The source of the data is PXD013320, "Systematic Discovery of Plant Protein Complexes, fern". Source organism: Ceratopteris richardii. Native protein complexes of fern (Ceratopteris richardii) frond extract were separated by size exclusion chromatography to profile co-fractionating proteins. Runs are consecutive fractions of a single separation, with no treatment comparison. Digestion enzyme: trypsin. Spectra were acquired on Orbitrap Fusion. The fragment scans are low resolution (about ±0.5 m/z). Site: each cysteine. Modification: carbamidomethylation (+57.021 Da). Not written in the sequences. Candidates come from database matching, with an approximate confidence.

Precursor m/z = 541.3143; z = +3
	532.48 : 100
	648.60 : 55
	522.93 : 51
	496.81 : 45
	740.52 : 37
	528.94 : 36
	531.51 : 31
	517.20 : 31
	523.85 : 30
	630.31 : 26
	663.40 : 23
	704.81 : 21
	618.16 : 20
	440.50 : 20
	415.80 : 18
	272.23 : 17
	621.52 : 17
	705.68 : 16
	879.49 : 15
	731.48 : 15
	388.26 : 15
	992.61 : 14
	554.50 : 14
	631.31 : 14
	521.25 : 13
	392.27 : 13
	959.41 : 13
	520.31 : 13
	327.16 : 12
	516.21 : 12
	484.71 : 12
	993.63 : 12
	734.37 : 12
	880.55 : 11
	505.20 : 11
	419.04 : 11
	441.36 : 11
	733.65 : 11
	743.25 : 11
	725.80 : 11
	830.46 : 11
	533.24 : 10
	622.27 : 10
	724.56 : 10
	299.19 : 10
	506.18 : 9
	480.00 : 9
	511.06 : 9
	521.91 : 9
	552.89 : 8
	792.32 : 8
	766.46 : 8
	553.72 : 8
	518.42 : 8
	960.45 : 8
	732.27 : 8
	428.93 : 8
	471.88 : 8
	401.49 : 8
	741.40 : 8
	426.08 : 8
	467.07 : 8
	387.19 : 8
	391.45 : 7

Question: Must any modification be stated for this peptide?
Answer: None to report.

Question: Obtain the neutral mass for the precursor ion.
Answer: (m/z − 1.00728) × 3 = 1620.921 Da.

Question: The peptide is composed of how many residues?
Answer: Number of residues: 16.

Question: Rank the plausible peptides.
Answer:
* AAALPEGGVLLLENVR (firm, 99%)

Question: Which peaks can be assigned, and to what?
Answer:
a4 299.19
b4 327.16
y3 388.26
y7++ 428.93
b10++ 440.50
b11++ 496.81
y4 517.20
y5 630.31
y5 isotope 631.31
y12++ 648.60
b15++ 724.56
y14++ 740.52
b9 766.46
b10 879.49
b11 992.61